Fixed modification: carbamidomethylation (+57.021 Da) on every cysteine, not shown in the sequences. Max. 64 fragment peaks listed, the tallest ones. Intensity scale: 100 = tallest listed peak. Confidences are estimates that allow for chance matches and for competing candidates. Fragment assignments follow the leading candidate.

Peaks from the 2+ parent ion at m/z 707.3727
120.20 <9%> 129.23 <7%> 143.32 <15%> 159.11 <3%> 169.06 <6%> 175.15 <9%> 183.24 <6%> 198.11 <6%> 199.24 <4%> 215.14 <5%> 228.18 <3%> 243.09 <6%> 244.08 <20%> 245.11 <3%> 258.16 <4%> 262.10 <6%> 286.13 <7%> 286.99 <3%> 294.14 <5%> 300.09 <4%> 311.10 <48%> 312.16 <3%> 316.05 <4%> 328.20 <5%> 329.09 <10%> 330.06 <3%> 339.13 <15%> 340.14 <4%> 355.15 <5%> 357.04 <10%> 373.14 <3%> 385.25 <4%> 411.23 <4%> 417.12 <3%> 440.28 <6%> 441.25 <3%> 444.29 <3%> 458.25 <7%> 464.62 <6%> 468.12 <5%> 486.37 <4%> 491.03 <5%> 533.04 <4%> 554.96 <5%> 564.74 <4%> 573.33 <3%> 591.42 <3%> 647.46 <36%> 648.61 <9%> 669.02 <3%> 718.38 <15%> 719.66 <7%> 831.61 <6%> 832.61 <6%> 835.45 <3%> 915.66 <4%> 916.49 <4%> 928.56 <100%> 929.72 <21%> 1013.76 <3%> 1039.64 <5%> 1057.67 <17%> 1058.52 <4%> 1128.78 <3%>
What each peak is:
- 928.56: y8+
- 647.46: y5+
- 929.72: y8+ isotope
- 244.08: b3+
- 1057.67: y9+
- 718.38: y6+
- 339.13: b4-H2O+
- 329.09: a4+
- 357.04: b4+
- 648.61: y5+ isotope
- 175.15: y1+
- 120.20: imm. F
- 458.25: a5+
- 169.06: b2-H2O+
- 831.61: y7+
- 1039.64: y9-H2O+
- 468.12: b5-H2O+
- 1058.52: y9+ isotope
- 486.37: b5+
- 159.11: a2+
Potential peptides:
* EGGIEPLAPLFDR	high, 99%
Modifications: none
Elemental formula: C64H100N16O20
Explained intensity: 56%
Bonds covered: 7 of 12
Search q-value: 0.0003
Protein match: UDP-N-acetylmuramoylalanine--D-glutamate ligase (murD, A0A2N9AIS7)
Organism: Methylorubrum extorquens
Observed mass: 1412.731 Da
Residues the ladder does not order: E1-G3, P9-D12

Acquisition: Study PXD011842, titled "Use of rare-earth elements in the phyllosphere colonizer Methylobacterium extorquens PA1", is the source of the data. Species of origin: Methylorubrum extorquens PA1. Conditions of this sample: strain: PA1; material: bacterial cells. Protein cleavage by trypsin. Instrument: Orbitrap Fusion; fragmentation: HCD. Low-resolution MS/MS; allow 0.5 m/z on fragment masses.